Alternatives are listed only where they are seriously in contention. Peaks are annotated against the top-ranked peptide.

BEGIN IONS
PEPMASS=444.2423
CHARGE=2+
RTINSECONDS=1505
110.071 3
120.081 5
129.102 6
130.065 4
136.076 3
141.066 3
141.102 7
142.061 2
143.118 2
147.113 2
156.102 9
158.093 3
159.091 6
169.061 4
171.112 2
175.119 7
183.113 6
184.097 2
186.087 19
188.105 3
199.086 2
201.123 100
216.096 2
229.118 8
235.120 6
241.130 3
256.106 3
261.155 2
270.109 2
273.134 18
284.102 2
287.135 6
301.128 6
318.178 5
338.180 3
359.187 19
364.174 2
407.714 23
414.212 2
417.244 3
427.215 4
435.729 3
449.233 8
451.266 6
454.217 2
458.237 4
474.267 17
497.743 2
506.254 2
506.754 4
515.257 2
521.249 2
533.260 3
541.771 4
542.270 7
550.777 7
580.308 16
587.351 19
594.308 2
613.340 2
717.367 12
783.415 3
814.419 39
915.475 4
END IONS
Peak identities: {"y1 +K": 147.113, "y2 +N": 261.155, "y3 +G": 318.178, "y4 +V": 417.244, "y5 +G": 474.267, "y6 +I": 587.351, "b2 +NW": 301.128, "b3 +I": 414.212, "y1-H2O": 129.102, "b2-NH3": 284.102, "a2": 273.134, "p-NH3^2": 435.729, "imm. W": 159.091}
Candidate: NWIGVGNK, 0.99
PTMs: none
Molecular formula: C40H62N12O11
Calculated monoisotopic mass: 886.4661 Da
Explained intensity: 18%
Cleavages seen: 6 of 7
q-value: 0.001
Observed mass: 886.470 Da
Probable second peptide in the scan: DIANTPHELYR [z=3] - y1 175.119, b2 229.118, y2 338.180, y3 451.266, y4 580.308, y5 717.367, y6 814.419

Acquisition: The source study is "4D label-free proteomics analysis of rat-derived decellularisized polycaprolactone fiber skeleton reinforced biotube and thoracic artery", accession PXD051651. Derived from Rattus norvegicus. The study profiles the proteins in two decellularized rat-derived scaffolds to judge their capacity to induce vascular regeneration as vascular grafts. It compares a decellularized polycaprolactone fiber skeleton reinforced biotube with decellularized thoracic artery using label-free proteomics. Sample conditions: material: decellularized polycaprolactone fiber reinforced biotube. Protease for the digest: trypsin. Spectra from Orbitrap Fusion, fragmentation method HCD.